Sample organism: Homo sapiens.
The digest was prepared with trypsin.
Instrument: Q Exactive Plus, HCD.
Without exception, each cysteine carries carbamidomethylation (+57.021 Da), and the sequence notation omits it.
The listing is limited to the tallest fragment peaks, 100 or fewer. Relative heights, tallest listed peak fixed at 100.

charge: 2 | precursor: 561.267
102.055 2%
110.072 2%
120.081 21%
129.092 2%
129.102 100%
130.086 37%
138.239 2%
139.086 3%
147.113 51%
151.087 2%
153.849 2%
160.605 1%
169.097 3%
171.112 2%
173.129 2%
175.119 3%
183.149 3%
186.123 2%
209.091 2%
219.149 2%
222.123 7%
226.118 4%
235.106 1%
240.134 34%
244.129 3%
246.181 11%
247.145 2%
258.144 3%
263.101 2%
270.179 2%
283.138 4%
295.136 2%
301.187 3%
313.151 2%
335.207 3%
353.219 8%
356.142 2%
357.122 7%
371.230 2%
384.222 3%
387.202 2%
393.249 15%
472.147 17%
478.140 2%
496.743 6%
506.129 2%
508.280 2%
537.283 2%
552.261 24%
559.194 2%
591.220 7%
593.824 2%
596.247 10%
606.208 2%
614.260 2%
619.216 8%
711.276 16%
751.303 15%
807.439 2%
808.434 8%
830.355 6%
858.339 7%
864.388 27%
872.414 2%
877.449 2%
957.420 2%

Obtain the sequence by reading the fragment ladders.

The precursor sits at m/z 561.267 with charge 2+, so the neutral mass is 1120.519 Da.

y ladder, starting at 19.018 for water plus a proton, read from the C-terminus:
y1 147.113: +128.095 = K
y2 246.181: +99.068 = V
y3 393.249: +147.068 = F
y4 508.280: +115.031 = D
y5 751.303: +243.023 = Y(+79.97)
y6 864.388: +113.085 = L/I
Subtract the last y ion from the whole peptide (MH+): 257.14 = a gap that may be E + K, or R + T (this step gives no order)

The b-ion series, read from the N-terminus, with a start of 1.007 (one proton):
b2 258.144: +257.137 = a gap that may be E + K, or R + T (this step gives no order)
b3 371.230: +113.086 = L/I
b4 614.260: +243.030 = Y(+79.97)

The steps fix (257.137 Da)LY[Phospho]DFVK, where a mass stands for residues that they leave open. Leu and Ile weigh the same, so both are written L.

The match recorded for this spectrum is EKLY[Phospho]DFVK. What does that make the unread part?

The gap of 257.137 is EK, calculated 257.138.
The peptide's calculated mass is 1120.521 Da.

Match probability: 99%
Assigned peaks:
a_1: 102.055
imm(F): 120.081
y_1-H2O: 129.102
y_1-NH3: 130.086
y_1: 147.113
int(FV-CO): 219.149
int(DF-CO): 235.106
b_2-H2O: 240.134
y_2: 246.181
int(FV): 247.145
b_2: 258.144
int(DF): 263.101
b_3-H2O: 353.219
b_5-H2O^2+: 356.142
int(LY[Phospho]): 357.122
b_3: 371.230
y_3: 393.249
int(LY[Phospho]D): 472.147
y_7^2+: 496.743
int(Y[Phospho]DF): 506.129
y_4: 508.280
precursor-H2O^2+: 552.261
b_4-H2O: 596.247
b_4: 614.260
int(LY[Phospho]DF): 619.216
b_5-H2O: 711.276
y_5: 751.303
b_6-H2O: 858.339
y_6: 864.388
b_7-H2O: 957.420